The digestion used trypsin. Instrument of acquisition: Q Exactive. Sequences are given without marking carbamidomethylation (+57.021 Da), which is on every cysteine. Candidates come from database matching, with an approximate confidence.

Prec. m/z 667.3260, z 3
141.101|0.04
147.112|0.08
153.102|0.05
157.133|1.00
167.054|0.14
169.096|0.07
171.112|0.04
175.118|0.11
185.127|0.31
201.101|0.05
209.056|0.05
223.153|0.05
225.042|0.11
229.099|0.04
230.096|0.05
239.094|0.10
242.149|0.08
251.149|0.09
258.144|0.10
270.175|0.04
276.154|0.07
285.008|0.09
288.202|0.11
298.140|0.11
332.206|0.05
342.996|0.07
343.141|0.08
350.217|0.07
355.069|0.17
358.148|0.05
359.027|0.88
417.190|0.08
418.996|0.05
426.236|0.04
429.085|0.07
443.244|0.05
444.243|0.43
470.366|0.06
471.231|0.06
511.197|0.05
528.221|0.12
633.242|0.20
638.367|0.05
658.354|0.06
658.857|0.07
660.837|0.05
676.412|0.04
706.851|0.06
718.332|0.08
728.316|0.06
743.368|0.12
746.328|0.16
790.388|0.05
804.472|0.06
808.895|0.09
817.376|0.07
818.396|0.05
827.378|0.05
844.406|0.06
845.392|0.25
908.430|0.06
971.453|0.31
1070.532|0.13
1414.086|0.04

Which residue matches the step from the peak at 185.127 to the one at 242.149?
Measured gap 57.022 versus residue mass 57.021: a match to glycine (G).

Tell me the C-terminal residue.
Lysine (K).

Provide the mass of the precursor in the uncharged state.
The expression (m/z − 1.00728) × 3 evaluates to 1998.956 Da.

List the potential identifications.
AIGSMGYHIVPMNGQPAEK
Match confidence: very high, 99%

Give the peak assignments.
157.133 a2 | 444.243 y4 | 971.453 y9 | 185.127 b2 | 1070.532 y10 | 528.221 internal PMNGQ | 743.368 y7 | 298.140 internal PAE | 258.144 y2-18 | 343.141 internal PMN | 147.112 y1 | 242.149 b3 | 350.217 internal HIV | 276.154 y2 | 908.430 y17^2 | 471.231 internal GYHI | 660.837 y12^2 | 358.148 internal GYH | 818.396 b16-18^2 | 426.236 y4-18

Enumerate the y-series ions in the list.
y1, y2, y4, y7, y9, y10, y12 and y17.

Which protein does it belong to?
Uncharacterized protein (NITMOv2_2220, A0A0K2GCF0), residues 37 to 55.

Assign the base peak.
The ion a2 gives the peak at m/z 157.133; it corresponds to the first 2 residues (AI), charge 1+, minus CO.